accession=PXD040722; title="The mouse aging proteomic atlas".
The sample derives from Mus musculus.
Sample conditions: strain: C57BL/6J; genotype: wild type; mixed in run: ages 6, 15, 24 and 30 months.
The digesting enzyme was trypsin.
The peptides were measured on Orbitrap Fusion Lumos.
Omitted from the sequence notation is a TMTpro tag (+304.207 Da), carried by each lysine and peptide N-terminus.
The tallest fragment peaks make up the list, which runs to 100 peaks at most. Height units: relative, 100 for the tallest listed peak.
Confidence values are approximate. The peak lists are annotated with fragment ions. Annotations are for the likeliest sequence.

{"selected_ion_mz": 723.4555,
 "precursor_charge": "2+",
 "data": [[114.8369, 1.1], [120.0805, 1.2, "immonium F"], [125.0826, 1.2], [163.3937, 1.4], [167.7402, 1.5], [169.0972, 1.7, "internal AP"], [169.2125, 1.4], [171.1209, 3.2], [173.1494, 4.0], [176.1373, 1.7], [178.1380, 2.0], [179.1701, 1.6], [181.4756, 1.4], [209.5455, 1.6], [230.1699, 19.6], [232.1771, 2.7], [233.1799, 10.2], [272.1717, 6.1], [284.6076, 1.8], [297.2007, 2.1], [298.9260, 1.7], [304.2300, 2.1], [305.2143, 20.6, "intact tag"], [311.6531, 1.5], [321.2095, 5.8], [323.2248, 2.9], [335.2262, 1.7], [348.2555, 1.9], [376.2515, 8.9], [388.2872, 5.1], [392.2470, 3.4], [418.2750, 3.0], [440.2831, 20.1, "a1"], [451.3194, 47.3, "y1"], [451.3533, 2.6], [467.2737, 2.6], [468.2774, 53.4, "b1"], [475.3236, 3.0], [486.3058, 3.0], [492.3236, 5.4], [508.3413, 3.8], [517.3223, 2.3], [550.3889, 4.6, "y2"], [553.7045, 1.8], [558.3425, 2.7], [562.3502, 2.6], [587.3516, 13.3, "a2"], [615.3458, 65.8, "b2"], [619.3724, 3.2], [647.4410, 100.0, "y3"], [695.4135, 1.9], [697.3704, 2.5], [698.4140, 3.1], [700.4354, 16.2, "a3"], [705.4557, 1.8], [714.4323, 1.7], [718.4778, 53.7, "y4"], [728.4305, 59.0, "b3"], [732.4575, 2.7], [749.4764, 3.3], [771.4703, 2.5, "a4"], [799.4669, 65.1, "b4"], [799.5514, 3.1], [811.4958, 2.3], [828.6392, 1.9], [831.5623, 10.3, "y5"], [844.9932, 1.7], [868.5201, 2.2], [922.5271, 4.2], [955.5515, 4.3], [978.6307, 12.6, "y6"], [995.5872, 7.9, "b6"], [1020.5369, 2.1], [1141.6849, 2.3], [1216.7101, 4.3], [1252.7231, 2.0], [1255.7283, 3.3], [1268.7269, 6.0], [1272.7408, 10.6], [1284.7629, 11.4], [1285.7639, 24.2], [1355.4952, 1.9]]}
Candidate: YFIAPVK, 0.99
Chemical formula: C59[13C]14H114N10[15N]4O15
Monoisotopic mass: 1444.8939 Da
Precursor mass error: +1.7 ppm
Share of listed intensity explained: 70%
Bonds covered: 6 of 6
From protein: Laminin subunit gamma-1 (Lamc1, P02468)
Protein positions: 556-562
Order not fixed by the main ion series: none